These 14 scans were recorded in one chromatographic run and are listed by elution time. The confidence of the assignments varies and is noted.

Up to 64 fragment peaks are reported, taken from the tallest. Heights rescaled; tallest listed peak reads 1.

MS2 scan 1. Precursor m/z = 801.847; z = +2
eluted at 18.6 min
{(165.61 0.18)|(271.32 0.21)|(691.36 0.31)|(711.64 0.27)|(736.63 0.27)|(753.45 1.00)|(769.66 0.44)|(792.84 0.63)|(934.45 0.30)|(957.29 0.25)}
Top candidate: EEGSHEQDELHHR (0.60)
Fragment annotation: 691.36 y5, 792.84 parent-H2O++, 934.45 y7

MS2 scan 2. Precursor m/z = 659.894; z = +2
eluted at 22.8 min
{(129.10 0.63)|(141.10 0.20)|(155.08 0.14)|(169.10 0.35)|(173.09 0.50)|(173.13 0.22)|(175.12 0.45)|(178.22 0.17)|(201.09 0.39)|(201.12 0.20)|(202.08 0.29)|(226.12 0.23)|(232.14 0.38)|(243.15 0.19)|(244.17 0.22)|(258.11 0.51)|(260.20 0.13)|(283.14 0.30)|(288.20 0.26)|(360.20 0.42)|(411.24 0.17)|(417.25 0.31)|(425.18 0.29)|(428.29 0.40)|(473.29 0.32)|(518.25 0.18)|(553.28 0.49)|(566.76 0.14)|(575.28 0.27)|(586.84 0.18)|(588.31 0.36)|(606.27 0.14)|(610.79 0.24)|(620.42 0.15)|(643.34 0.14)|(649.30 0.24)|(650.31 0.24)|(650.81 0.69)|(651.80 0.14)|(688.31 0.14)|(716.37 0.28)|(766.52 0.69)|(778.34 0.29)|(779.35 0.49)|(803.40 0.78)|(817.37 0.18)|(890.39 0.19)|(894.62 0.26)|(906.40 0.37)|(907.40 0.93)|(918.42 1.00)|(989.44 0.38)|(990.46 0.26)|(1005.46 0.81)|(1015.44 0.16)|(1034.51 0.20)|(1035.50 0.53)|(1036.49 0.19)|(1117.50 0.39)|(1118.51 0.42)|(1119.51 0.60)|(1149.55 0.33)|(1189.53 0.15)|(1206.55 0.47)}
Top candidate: GETHKPLKPALK (0.90)
Fragment annotation: 129.10 y1-H2O, 260.20 y2, 425.18 b4, 428.29 y4, 553.28 b5, 586.84 b11++, 766.52 y7, 894.62 y8

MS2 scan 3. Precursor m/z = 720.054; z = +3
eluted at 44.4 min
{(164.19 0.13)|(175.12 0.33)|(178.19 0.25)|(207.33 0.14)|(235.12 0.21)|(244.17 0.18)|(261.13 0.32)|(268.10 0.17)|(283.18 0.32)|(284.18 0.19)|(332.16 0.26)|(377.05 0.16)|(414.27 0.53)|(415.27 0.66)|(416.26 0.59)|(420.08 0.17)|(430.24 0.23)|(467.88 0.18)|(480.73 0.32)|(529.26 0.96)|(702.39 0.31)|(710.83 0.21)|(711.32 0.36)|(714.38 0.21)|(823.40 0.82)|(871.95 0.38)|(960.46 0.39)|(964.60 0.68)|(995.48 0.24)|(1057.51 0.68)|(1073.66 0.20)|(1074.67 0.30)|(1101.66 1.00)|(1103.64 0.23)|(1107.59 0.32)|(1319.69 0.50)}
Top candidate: LSALRPIVNHPHYEDAGLR (0.90)
Fragment annotation: 175.12 y1, 235.12 int. HP, 244.17 a3, 416.26 y4, 480.73 y8++, 529.26 y9++, 714.38 parent-NH3+++, 823.40 y7, 871.95 b15++, 960.46 y8, 964.60 b9, 1057.51 y9, 1073.66 a10, 1101.66 b10

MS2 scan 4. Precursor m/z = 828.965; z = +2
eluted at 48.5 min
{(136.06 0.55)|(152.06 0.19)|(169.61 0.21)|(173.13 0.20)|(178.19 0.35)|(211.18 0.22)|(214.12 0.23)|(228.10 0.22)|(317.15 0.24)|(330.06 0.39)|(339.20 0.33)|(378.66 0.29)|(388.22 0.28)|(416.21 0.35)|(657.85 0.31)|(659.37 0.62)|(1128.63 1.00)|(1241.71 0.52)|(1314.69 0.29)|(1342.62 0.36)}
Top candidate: TTNVLGAVNKPLSSAGK (0.90)
Fragment annotation: 317.15 b3, 388.22 a4, 416.21 b4, 659.37 y7, 1128.63 y12, 1241.71 y13

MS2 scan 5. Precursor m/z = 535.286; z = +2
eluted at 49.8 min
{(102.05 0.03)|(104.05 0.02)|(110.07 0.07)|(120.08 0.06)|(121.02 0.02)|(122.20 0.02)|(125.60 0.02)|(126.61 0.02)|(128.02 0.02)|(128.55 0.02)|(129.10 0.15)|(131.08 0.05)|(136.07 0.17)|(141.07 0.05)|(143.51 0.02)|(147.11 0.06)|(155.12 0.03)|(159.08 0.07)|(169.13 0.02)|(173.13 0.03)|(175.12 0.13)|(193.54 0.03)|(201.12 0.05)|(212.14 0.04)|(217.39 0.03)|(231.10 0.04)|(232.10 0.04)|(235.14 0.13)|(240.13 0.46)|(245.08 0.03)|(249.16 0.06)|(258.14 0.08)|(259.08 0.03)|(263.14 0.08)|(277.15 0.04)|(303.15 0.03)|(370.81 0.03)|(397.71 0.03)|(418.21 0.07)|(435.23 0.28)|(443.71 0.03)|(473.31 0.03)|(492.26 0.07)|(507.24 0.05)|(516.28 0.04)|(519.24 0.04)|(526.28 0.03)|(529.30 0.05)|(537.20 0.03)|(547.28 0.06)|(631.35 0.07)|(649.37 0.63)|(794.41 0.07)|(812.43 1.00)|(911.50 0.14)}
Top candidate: GTVYLTPYR (0.99)
Fragment annotation: 131.08 a2, 136.07 imm. Y, 141.07 b2-H2O, 159.08 b2, 173.13 int. TV-CO, 175.12 y1, 201.12 int. TV, 235.14 int. VY-CO, 240.13 b3-H2O, 249.16 int. YL-CO, 258.14 b3, 263.14 int. VY, 277.15 int. YL, 397.71 y6-H2O++, 418.21 y3-NH3, 435.23 y3, 516.28 b5-H2O, 526.28 parent-H2O++, 631.35 y5-H2O, 649.37 y5, 812.43 y6, 911.50 y7

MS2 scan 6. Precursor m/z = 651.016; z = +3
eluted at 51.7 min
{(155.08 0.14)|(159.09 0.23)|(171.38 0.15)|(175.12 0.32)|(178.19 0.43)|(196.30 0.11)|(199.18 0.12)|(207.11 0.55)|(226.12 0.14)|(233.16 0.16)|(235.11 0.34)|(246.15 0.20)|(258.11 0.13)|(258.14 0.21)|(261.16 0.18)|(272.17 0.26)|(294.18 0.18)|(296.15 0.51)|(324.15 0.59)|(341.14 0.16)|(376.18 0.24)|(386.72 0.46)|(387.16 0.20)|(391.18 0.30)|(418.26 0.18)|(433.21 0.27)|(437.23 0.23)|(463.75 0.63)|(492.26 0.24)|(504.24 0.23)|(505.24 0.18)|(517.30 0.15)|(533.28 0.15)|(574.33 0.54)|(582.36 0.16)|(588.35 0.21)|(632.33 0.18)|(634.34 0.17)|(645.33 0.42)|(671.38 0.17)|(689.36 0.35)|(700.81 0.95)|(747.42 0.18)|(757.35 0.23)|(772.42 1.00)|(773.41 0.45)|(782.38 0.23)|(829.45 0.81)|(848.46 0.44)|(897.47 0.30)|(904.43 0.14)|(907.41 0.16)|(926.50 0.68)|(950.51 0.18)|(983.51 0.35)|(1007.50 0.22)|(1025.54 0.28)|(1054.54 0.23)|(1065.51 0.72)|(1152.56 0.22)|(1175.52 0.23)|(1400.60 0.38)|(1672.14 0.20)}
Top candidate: KVQFAPPEAGPGPSAQTIR (0.99)
Fragment annotation: 175.12 y1, 226.12 int. AGP, 258.11 int. EAG, 386.72 y7++, 463.75 y9++, 492.26 y10++, 517.30 y4, 574.33 b5, 588.35 y5, 632.33 y13-NH3++, 645.33 parent-NH3+++, 671.38 b6, 689.36 y14++, 772.42 y7, 829.45 y8, 897.47 b8, 926.50 y9, 950.51 b9-H2O, 983.51 y10, 1007.50 b10-H2O, 1025.54 b10, 1054.54 y11

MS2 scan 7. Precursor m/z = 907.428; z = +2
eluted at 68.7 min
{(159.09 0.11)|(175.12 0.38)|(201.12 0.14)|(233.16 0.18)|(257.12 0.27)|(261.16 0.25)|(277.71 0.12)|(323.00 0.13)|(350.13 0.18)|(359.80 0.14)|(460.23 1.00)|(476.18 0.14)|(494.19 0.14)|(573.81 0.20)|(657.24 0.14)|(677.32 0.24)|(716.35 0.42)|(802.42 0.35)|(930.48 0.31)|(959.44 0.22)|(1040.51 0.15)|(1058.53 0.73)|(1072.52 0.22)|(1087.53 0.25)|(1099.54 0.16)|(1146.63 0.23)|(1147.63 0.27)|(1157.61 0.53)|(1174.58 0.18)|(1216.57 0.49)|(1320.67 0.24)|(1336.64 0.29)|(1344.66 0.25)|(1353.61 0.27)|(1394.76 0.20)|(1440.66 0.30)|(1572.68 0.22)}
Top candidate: SGYGEYVQQTLQPGMR (0.90)
Fragment annotation: 175.12 y1, 257.12 int. QQ, 350.13 int. YGE, 460.23 y4, 476.18 b5-H2O, 494.19 b5, 657.24 b6, 716.35 y12-H2O++, 802.42 y7, 930.48 y8, 1040.51 y9-H2O, 1058.53 y9, 1157.61 y10, 1320.67 y11

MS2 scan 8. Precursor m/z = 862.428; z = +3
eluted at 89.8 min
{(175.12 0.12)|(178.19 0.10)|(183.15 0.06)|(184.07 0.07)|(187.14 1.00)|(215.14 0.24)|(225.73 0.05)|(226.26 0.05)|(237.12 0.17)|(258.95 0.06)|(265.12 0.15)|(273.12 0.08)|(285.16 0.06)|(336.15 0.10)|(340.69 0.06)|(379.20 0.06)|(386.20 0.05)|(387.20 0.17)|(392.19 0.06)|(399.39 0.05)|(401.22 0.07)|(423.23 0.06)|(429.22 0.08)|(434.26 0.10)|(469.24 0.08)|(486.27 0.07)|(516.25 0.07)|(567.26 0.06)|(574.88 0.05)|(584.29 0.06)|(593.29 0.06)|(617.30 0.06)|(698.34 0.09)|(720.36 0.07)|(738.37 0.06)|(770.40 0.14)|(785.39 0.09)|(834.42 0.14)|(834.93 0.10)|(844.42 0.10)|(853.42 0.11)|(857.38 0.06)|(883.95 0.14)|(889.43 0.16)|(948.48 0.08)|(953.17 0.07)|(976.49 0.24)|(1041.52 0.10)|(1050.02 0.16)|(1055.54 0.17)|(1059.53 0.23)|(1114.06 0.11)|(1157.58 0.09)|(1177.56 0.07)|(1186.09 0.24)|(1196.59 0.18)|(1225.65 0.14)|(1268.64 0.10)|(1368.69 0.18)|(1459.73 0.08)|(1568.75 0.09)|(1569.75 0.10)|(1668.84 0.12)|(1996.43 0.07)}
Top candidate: TLGSGAFGQVVEATAHGLSHSQATMK (0.99)
Fragment annotation: 187.14 a2, 215.14 b2, 273.12 int. GSGA, 285.16 int. GQV, 379.20 y3, 469.24 b6-H2O, 720.36 y14++, 834.42 y16++, 883.95 y17++, 889.43 y8, 976.49 y19++, 1041.52 y10-H2O, 1050.02 y20++, 1059.53 y10, 1114.06 y22++, 1157.58 y23++, 1177.56 y24-NH3++, 1186.09 y24++, 1196.59 y11, 1368.69 y13, 1568.75 y15, 1569.75 y15 iso1

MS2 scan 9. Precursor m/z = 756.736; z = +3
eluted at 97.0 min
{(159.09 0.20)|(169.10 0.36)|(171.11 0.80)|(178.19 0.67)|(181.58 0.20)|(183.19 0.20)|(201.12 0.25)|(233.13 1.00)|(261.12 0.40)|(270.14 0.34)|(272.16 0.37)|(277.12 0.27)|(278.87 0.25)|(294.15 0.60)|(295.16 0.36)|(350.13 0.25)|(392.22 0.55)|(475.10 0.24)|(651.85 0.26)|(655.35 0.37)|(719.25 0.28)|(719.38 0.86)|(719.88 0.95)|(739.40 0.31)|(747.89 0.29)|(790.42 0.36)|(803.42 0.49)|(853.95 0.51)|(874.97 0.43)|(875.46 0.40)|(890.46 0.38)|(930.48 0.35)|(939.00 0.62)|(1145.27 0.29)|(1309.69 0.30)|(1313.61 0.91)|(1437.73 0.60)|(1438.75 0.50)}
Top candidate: AVTPAPPIKRWELSSDQPYL (0.90)
Fragment annotation: 159.09 imm. W, 171.11 b2, 270.14 int. TPA, 272.16 b3, 295.16 y2, 392.22 y3, 874.97 b16++, 930.48 b17-NH3++, 939.00 b17++

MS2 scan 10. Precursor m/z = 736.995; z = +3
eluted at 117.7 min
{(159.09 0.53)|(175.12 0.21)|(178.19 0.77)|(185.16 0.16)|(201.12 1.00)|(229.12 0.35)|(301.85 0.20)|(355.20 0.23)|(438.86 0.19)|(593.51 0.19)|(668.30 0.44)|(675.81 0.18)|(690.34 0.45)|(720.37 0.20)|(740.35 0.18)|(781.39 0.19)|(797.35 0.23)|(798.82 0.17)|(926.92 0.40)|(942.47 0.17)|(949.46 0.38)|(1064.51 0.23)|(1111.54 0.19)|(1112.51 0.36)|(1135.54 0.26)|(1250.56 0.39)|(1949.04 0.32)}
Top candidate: DLQGAMDDLDADMKEAESVR (0.90)
Fragment annotation: 175.12 y1, 201.12 a2, 229.12 b2, 690.34 y6, 797.35 y14++, 926.92 y17++, 949.46 y8, 1064.51 y9, 1135.54 y10, 1250.56 y11

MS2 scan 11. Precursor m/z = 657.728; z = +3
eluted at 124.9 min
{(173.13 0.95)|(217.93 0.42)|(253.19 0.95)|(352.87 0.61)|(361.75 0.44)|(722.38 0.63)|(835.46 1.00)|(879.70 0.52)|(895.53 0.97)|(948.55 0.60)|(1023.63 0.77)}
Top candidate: AGLIRGVVEKLIGLYNQK (0.60)
Fragment annotation: 722.38 y6, 835.46 y7, 895.53 b9, 948.55 y8, 1023.63 b10

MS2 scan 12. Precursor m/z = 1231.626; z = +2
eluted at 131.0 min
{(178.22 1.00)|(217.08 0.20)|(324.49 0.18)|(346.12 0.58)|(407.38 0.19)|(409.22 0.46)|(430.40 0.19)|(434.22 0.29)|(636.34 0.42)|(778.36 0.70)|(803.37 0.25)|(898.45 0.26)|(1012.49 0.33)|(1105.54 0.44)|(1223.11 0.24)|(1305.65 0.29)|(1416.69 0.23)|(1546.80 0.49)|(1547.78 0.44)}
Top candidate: SEEIKDTILQTVDLVSQETGEK (0.90)
Fragment annotation: 217.08 b2, 346.12 b3, 434.22 y4, 778.36 y7, 803.37 b7, 898.45 b8-H2O, 1105.54 y10, 1223.11 parent-NH3++, 1305.65 y12, 1416.69 y13-NH3, 1546.80 y14

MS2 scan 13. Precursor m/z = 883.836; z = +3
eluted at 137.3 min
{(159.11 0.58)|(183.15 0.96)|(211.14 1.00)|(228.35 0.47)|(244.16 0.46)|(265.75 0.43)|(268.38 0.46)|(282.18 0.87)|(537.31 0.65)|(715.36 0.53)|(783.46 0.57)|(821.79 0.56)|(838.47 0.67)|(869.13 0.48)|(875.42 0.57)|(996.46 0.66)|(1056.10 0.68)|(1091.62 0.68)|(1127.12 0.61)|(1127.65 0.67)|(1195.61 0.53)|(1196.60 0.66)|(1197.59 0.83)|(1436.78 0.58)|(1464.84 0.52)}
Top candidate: SVPLAATSMLITQGLISKGILSSHPK (0.90)
Fragment annotation: 159.11 a2, 244.16 y2, 282.18 int. PLA, 783.46 y15++, 821.79 y24+++, 838.47 y8, 1056.10 y20++, 1091.62 b22++, 1127.12 y22++, 1464.84 y14

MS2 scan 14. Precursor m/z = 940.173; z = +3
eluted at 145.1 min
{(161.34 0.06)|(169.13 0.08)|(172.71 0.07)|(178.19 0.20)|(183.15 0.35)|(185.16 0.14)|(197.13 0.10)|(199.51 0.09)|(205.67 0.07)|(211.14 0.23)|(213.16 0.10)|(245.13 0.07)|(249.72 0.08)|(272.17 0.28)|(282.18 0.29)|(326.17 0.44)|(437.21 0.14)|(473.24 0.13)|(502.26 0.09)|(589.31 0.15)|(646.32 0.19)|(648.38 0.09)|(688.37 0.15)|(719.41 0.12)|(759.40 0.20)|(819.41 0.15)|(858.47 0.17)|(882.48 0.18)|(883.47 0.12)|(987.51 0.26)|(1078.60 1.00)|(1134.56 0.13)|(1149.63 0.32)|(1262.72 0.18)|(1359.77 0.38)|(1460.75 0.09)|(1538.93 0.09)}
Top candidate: IVAFADAAVEPIDFPIAPVYAASMVLK (0.90)
Fragment annotation: 169.13 int. PV-CO, 183.15 int. PI-CO, 185.16 a2, 197.13 int. PV, 211.14 int. PI, 213.16 b2, 245.13 int. FP, 282.18 int. PIA, 326.17 int. VEP, 473.24 int. PIDF, 648.38 y6, 688.37 b7, 719.41 y7, 759.40 b8, 858.47 b9, 882.48 y8, 987.51 b10, 1078.60 y10, 1149.63 y11, 1262.72 y12, 1359.77 y13

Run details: Species: Homo sapiens. Experimental condition: material: retinal pigment epithelium, organelle-enriched fraction; clinical group: no AMD (Minnesota Grading System stage 1). Protease: trypsin. Instrument used: Orbitrap Fusion Lumos.